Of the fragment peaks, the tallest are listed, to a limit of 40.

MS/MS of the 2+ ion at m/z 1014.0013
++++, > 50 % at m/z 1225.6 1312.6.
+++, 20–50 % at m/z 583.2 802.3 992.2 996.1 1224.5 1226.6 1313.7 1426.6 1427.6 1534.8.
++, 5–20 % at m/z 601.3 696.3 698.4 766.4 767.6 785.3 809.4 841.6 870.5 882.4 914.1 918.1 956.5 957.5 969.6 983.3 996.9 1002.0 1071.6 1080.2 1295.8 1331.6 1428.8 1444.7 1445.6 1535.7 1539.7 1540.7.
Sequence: SLSEALNSPGDFLLSDFSK
Est. probability: 99%
Precursor mass error: -0.7 ppm
Intensity explained: 68%
Taxon: Ceratopteris richardii
Observed mass: 2025.988 Da
Stretches of unproven order: S1-L2, E4-A5, P9-G10, D11-F12, S15-K19
Ion assignments:
y5 or b6-18	583.2
b6	601.3
y6	696.3
b7-17	698.4
b8-17	785.3
b8	802.3
y7	809.4
y16^2	870.5
b9-17	882.4
y17^2	914.1
y8 or b10	956.5
y9	1071.6
y11	1225.6
y11 iso1	1226.6
y12	1312.6
y12 iso1	1313.7
b13	1331.6
y13	1426.6
y13 iso1	1427.6
b14	1444.7
b14 iso1	1445.6
y14	1539.7
y14 iso1	1540.7

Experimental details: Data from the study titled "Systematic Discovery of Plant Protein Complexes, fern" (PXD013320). The biological material was derived from Ceratopteris richardii. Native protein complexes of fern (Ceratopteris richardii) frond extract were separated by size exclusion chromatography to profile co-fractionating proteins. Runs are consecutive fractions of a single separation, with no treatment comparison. Conditions of this sample: run type: fraction series; material: frond extract; extract: native extract, size exclusion chromatography. Digested with trypsin. Analysis was carried out on Orbitrap Fusion. Fragment m/z values are accurate only to about 0.5.